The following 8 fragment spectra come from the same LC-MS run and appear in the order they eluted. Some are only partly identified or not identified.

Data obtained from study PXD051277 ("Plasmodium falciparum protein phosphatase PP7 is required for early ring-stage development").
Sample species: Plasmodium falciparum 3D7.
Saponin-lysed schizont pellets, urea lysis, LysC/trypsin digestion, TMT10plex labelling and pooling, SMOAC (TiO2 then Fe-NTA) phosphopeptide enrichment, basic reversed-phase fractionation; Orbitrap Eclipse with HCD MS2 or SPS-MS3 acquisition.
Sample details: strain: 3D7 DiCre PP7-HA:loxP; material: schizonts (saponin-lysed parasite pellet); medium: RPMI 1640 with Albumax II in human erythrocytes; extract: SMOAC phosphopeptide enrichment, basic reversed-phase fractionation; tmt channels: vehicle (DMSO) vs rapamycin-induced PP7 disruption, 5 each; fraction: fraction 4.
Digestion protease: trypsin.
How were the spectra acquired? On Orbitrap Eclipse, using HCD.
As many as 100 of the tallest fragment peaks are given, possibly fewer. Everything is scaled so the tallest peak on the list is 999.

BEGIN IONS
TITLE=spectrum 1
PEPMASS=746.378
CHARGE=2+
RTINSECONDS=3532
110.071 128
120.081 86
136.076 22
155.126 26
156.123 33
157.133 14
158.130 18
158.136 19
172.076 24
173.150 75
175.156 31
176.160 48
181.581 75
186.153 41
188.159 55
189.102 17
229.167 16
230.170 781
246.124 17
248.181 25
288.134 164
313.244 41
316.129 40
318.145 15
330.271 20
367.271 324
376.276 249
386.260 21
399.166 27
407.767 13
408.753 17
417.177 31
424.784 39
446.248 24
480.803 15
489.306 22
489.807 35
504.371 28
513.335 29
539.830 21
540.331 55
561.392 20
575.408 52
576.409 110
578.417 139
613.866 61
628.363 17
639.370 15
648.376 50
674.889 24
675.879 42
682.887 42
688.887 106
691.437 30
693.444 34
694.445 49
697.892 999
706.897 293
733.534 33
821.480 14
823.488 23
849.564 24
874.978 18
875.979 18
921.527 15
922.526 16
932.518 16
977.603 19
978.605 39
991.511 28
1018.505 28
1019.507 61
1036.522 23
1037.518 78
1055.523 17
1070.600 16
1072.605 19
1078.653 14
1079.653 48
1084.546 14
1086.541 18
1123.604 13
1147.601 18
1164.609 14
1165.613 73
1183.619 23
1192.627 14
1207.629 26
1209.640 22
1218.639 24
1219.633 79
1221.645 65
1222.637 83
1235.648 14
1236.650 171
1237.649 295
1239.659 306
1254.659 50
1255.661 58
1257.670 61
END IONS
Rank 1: (ac)-GS(ph)FTEDK(tmt)K(tmt) (90%)
What each peak is: 120.081 imm. F, 230.170 intact tag, 316.129 b3-98, 376.276 y1, 417.177 b4-98, 489.306 y4^2, 539.830 y5^2, 733.534 y2, 977.603 y4, 1018.505 b7-98, 1078.653 y5

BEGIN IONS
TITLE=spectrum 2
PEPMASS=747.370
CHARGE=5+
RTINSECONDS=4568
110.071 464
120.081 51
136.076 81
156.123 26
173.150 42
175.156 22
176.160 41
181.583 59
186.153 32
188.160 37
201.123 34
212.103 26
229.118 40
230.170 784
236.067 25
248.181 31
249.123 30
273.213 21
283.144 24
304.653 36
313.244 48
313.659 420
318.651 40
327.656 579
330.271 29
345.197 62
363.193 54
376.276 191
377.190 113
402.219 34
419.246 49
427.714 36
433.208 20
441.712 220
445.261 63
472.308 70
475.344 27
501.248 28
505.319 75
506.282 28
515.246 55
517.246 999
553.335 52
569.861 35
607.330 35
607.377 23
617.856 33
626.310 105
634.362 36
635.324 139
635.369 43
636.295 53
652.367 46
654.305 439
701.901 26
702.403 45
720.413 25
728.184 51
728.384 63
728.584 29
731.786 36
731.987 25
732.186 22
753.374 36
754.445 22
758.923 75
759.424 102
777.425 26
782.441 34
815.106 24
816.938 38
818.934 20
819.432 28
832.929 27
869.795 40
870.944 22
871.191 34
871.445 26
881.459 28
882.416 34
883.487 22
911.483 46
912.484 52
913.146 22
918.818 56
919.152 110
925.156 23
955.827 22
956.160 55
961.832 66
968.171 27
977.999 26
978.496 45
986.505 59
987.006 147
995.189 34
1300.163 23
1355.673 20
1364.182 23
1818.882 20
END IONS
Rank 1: (tmt)-DGDHVEFYNK(tmt)PNEDNVS(ph)EK(tmt)NEEK(tmt) (99%)
What each peak is: 110.071 imm. H, 120.081 imm. F, 136.076 imm. Y, 201.123 internal-VE-28, 212.103 internal-PN, 229.118 internal-VE, 230.170 intact tag, 318.651 b4-18^2, 327.656 b4^2, 345.197 b1, 376.276 y1, 377.190 b5^2, 402.219 b2, 441.712 b6^2, 472.308 internal-NK(tmt), 505.319 y2, 515.246 b7^2, 517.246 b3, 553.335 y5^2, 617.856 y6^2, 626.310 a4, 634.362 y3, 635.369 internal-YNK(tmt), 636.295 b4-18, 652.367 y7-98^2, 654.305 b4, 701.901 y8-98^2, 753.374 b5, 758.923 y9-98^2, 759.424 y9-98^2 iso1, 782.441 internal-FYNK(tmt), 882.416 b6, 986.505 y13-98^2

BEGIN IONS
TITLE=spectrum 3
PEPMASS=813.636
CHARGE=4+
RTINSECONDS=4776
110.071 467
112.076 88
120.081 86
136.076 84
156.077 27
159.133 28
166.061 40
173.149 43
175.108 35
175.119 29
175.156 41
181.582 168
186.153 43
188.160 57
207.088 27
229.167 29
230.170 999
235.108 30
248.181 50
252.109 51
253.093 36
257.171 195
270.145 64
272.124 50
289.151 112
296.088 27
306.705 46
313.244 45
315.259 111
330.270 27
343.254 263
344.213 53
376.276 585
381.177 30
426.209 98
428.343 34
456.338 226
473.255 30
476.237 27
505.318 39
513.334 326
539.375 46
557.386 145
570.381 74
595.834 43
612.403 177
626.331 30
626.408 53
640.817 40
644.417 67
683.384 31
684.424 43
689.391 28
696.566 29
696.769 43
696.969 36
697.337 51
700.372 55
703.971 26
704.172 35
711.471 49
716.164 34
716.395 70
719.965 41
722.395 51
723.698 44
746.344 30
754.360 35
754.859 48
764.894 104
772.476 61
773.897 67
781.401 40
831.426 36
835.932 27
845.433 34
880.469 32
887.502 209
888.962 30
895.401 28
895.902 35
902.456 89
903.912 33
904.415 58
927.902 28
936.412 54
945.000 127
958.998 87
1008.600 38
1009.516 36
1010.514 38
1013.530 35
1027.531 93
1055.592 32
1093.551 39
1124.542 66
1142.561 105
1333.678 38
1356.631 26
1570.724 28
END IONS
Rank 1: (tmt)-IINNNNDDHNNTM(ox)DFQDS(ph)LVVHK(tmt) (80%); alternatively (tmt)-IINNNNDDHNNT(ph)M(ox)DFQDSLVVHK(tmt) (15%)
What each peak is for the first candidate: 110.071 imm. H, 120.081 imm. F, 230.170 intact tag, 257.171 y2^2, 306.705 y3^2, 315.259 a1, 343.254 b1, 376.276 y1, 428.343 a2, 456.338 b2, 513.334 y2, 570.381 b3, 612.403 y3, 684.424 b4, 697.337 b10^2, 711.471 y4, 754.360 b11^2, 754.859 b11^2 iso1, 1008.600 y7-98, 1010.514 b7-17, 1027.531 b7, 1142.561 b8

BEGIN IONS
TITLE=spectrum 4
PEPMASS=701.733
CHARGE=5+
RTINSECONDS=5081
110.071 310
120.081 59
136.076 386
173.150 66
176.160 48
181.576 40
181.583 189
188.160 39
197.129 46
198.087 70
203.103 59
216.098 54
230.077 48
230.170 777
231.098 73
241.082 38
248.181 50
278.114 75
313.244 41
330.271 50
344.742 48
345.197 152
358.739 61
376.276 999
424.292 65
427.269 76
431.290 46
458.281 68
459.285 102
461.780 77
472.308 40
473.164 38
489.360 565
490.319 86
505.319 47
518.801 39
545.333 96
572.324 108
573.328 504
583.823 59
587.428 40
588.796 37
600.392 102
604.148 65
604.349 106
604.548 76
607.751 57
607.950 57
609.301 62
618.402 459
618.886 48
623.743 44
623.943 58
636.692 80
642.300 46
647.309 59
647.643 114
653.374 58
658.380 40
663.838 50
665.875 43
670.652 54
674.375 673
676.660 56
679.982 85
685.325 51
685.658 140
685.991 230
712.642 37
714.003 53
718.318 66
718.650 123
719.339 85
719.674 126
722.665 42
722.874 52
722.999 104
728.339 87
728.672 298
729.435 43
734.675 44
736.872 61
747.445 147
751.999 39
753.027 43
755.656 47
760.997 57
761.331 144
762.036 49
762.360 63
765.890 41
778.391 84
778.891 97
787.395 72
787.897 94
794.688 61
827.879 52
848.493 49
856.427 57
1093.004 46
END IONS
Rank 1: (tmt)-K(tmt)EHS(ph)NEC(cam)FTHNDNEVYNTEELK(tmt) (99%)
What each peak is: 110.071 imm. H, 120.081 imm. F, 136.076 imm. Y, 230.170 intact tag, 358.739 b2^2, 376.276 y1, 427.269 b3^2, 461.780 b4-98^2, 473.164 internal-NDNE, 489.360 y2, 518.801 b5-98^2, 587.428 b1, 600.392 y3-18, 618.402 y3, 729.435 y4-18, 736.872 b8-98^2, 747.445 y4, 760.997 b14^3, 761.331 b14^3 iso1, 787.395 b9-98^2, 787.897 b9-98^2 iso1, 827.879 b9-17^2, 848.493 y5

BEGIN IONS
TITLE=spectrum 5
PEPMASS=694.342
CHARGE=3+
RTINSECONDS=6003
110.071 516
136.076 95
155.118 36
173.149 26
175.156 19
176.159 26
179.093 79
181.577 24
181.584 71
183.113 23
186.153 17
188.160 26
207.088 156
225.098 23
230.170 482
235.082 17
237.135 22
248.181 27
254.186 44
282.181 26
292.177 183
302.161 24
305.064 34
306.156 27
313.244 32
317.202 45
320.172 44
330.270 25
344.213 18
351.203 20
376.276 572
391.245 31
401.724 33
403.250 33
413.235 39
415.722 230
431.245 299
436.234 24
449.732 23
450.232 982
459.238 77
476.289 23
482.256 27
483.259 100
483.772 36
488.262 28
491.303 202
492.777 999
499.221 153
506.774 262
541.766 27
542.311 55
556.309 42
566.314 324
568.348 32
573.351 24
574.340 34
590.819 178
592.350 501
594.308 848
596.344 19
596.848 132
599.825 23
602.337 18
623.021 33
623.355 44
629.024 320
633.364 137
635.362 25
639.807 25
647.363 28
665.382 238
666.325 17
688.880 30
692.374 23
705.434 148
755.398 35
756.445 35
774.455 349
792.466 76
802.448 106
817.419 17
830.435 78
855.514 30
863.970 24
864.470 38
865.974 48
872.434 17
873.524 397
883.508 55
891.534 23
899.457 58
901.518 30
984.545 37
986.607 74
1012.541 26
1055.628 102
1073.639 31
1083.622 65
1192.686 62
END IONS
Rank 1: (tmt)-SNYVHS(ph)IVS(ph)ITDK(tmt) (99%)
What each peak is: 110.071 imm. H, 136.076 imm. Y, 230.170 intact tag, 237.135 internal-VH, 305.064 internal-HS(ph), 317.202 b1, 344.213 y4-18^2, 376.276 y1, 403.250 a2, 413.235 b2-18, 415.722 b5^2, 431.245 b2, 450.232 b6-98^2, 491.303 y2, 499.221 b6^2, 506.774 b7-98^2, 556.309 b8-98^2, 566.314 a3, 574.340 y3-18, 592.350 y3, 594.308 b3, 639.807 b9-98^2, 705.434 y4, 774.455 y5-98, 830.435 b5, 872.434 y5, 873.524 y6-98, 899.457 b6-98, 986.607 y7-98, 1012.541 b7-98

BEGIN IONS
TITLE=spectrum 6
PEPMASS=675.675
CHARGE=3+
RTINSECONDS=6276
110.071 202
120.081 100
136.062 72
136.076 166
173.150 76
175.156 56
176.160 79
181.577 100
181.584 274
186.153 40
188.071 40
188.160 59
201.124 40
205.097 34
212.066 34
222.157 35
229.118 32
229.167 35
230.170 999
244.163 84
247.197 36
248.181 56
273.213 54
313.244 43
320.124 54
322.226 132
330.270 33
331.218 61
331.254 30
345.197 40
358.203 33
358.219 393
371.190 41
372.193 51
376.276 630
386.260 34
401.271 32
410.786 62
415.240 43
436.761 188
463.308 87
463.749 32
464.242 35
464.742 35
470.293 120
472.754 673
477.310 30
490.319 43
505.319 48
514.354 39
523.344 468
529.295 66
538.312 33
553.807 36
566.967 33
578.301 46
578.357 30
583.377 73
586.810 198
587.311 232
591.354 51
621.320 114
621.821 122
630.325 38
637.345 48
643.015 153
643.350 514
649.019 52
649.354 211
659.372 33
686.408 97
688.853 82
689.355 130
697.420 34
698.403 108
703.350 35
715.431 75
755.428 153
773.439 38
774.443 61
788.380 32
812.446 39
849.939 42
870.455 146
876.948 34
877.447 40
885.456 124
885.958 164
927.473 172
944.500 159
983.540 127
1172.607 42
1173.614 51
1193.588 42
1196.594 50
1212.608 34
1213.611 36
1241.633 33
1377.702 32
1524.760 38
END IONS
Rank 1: (tmt)-TRLDNDLDS(ph)YFK(tmt) (99%)
What each peak is: 120.081 imm. F, 136.076 imm. Y, 201.124 internal-LD-28, 229.118 internal-LD, 230.170 intact tag, 244.163 b2^2, 331.218 b1, 358.219 b4^2, 376.276 y1, 415.240 b5^2, 463.749 b6-18^2, 464.242 b6-17^2, 464.742 b6-17^2 iso1, 470.293 b2-17, 472.754 b6^2, 523.344 y2, 529.295 b7^2, 578.301 b8-17^2, 583.377 b3-17, 586.810 b8^2, 587.311 b8^2 iso1, 621.320 b9-98^2, 621.821 b9-98^2 iso1, 643.015 p-98^3, 686.408 y3, 697.420 b4-18, 698.403 b4-17, 715.431 b4, 755.428 y4-98, 812.446 b5-17, 870.455 y5-98, 927.473 b6-17, 944.500 b6, 983.540 y6-98, 1172.607 b8, 1173.614 b8 iso1, 1212.608 y8-98, 1213.611 y8-98 iso1, 1241.633 b9-98

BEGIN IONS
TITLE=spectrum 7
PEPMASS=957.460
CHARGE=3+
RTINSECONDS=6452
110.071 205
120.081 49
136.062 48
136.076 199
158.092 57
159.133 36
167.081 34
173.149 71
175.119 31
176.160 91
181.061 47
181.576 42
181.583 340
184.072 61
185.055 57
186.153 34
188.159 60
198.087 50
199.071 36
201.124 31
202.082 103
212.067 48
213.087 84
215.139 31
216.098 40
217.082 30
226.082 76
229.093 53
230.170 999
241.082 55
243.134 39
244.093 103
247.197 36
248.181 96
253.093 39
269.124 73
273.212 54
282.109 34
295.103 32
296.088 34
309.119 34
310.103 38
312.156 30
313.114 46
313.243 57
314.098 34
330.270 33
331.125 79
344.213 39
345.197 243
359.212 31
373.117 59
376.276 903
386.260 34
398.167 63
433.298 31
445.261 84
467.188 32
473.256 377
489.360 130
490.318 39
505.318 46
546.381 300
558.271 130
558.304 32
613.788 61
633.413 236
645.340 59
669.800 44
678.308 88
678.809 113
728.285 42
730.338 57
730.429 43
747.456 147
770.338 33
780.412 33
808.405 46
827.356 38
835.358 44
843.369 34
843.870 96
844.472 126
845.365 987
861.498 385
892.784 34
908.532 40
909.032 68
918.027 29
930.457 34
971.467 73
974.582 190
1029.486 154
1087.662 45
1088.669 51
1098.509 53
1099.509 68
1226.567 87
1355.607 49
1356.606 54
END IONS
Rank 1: (tmt)-DQPC(cam)DIAS(ph)QESNELINNSGIK(tmt) (99%)
What each peak is: 184.072 internal-SN-18, 199.071 internal-ES-18, 202.082 internal-SN, 215.139 internal-EL-28, 216.098 internal-NE-28, 217.082 internal-ES, 226.082 internal-NE-18, 229.093 internal-NN, 230.170 intact tag, 243.134 internal-EL, 244.093 internal-NE, 313.114 internal-ESN-18, 331.125 internal-ESN, 345.197 b1, 373.117 internal-PC(cam)D, 376.276 y1, 445.261 a2, 473.256 b2, 489.360 y2, 546.381 y3, 633.413 y4, 730.338 b4, 730.429 y5-17, 747.456 y5, 827.356 b5-18, 844.472 y6-17, 845.365 b5, 861.498 y6, 974.582 y7, 1029.486 b7, 1087.662 y8, 1088.669 y8 iso1, 1098.509 b8-98, 1099.509 b8-98 iso1, 1226.567 b9-98, 1355.607 b10-98, 1356.606 b10-98 iso1

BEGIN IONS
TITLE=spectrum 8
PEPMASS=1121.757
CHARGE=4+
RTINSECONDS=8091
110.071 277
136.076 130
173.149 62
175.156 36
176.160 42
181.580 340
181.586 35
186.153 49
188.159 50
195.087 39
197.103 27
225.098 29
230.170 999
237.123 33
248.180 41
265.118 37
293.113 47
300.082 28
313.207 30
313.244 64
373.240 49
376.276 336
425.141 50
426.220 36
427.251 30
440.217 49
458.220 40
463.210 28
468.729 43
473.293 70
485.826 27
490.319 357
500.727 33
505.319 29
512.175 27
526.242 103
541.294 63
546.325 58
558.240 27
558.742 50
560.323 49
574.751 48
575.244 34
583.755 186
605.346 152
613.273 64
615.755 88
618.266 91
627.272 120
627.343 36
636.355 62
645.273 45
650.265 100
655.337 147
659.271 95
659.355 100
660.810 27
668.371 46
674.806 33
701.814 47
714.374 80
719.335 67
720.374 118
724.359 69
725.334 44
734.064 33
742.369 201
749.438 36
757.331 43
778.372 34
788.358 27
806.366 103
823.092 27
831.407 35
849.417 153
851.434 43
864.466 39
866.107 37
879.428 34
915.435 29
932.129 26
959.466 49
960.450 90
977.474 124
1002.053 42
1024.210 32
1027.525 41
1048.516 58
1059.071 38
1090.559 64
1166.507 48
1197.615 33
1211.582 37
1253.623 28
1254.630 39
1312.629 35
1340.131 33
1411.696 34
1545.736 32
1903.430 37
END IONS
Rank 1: (tmt)-M(ox)NNNSHGDDS(ph)ITYDSDIYK(tmt)DVYEYIQEDDNK(tmt) (55%); alternatively (tmt)-M(ox)NNNSHGDDSIT(ph)YDSDIYK(tmt)DVYEYIQEDDNK(tmt) (35%); alternatively (tmt)-M(ox)NNNSHGDDSITYDS(ph)DIYK(tmt)DVYEYIQEDDNK(tmt) (5%)
What each peak is for the first candidate: 110.071 imm. H, 136.076 imm. Y, 230.170 intact tag, 376.276 y1, 425.141 internal-HGDD, 427.251 b2-64, 463.210 b6-18^2, 473.293 y2-17, 490.319 y2, 500.727 b7^2, 541.294 b3-64, 558.240 b8^2, 605.346 y3, 615.755 b9^2, 636.355 internal-YK(tmt)D, 650.265 b10-98^2, 655.337 b4-64, 719.335 b4, 720.374 y4, 742.369 b5-64, 749.438 internal-DIYK(tmt), 757.331 b12-98^2, 778.372 a5, 788.358 b5-18, 806.366 b5, 831.407 y5-18, 849.417 y5, 879.428 b6-64, 959.466 y6-18, 960.450 y6-17, 977.474 y6, 1090.559 y7, 1166.507 b9-64, 1253.623 y8, 1254.630 y16^2, 1545.736 y10